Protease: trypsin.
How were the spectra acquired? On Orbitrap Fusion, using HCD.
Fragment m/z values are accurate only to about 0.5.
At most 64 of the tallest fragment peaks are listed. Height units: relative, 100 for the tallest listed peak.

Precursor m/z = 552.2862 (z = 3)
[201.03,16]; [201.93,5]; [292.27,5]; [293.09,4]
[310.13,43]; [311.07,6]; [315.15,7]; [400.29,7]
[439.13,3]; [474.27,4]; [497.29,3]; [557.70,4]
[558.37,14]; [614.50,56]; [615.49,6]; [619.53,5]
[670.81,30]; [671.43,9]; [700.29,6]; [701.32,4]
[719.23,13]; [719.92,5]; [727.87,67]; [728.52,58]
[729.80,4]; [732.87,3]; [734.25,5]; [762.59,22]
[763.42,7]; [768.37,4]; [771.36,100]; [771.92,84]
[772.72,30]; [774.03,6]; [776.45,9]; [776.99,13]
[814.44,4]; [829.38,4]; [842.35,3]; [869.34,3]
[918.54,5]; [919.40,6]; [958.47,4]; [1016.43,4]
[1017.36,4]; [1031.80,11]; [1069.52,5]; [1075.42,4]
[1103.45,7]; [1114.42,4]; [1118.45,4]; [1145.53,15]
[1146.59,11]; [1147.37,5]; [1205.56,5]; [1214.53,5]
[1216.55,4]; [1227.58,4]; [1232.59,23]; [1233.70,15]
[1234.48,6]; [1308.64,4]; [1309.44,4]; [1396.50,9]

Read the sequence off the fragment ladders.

Precursor record: m/z 552.2862 | charge 3+ | neutral mass 1653.837 Da.

The y series is read from the C-terminus and starts from water plus a proton (19.018):
y2 310.13: +291.11 = a gap that fits K/Q + Y (order open)
y3 439.13: +129.00 = E
y? 700.29: +261.16 = a gap that fits F + N, or M(+15.99) + N (order open)
y? 829.38: +129.09 = E
y? 958.47: +129.09 = E
y? 1114.42: +155.95 = R
y? 1227.58: +113.16 = L/I
From: last y ion; to: whole peptide (MH+); difference: 427.26 = residues not identified by this step

b series, read from the N-terminus, beginning at a proton (1.007):
b2 201.03: +200.02 = a gap that fits A + E, or C + P, or L/I + S, or T + V (order open)
b3 315.15: +114.12 = N
b? 1069.52: +754.37 = residues not identified by this step
b? 1216.55: +147.03 = F
Whole peptide (MH+, less water) minus the last b ion: 420.28 = residues not identified by this step

Between the cleavages of b 315.15 and y 1227.58, by the precursor mass: 113.12 = L/I
Between the cleavages of b 1069.52 and y 700.29, by the precursor mass: 113.96 = possibly N, or G + G

Together the steps give [200.02 Da]NLLREE[113.96 Da]FE[291.11 Da], with each open stretch written as its mass. Mass does not tell L from I, so L stands for either.

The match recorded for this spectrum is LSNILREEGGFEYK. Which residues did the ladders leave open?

- LS: calculated 200.116, observed 200.02
- GG: calculated 114.043, observed 113.96
- YK: calculated 291.158, observed 291.11
Whole peptide: calculated 1653.836 Da, measured 1653.837.

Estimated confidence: 0.99
Peak identities: {"b2": 201.03, "y2": 310.13, "b3": 315.15, "y3": 439.13, "y9(2+)": 557.70, "y10(2+)": 614.50, "y11(2+)": 670.81, "y6": 700.29, "y12-18(2+) or y12-17(2+)": 719.23, "y12(2+)": 727.87, "y13-18(2+)": 762.59, "y13(2+)": 771.36, "y7": 829.38, "y8": 958.47, "b10": 1069.52, "y9": 1114.42, "b11": 1216.55, "y10": 1227.58}